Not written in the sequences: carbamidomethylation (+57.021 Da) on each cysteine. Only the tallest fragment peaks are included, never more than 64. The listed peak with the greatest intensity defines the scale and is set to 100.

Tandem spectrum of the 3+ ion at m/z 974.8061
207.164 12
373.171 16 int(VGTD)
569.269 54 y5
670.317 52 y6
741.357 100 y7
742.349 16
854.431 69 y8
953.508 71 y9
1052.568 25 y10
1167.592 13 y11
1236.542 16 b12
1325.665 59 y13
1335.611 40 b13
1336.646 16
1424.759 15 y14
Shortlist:
#1 LNPDHSVSVGDDVYVGTDVVLATGSYSR: probable, 90%
Modified residues: none; Mass error: -2.7 ppm; Explained intensity: 92%; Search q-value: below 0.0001; Neutral mass: 2921.396 Da

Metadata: The sample comes from Microbacterium sp. Sample details: strain: HG3. The proteins were cleaved with trypsin. The instrument used was Q Exactive HF.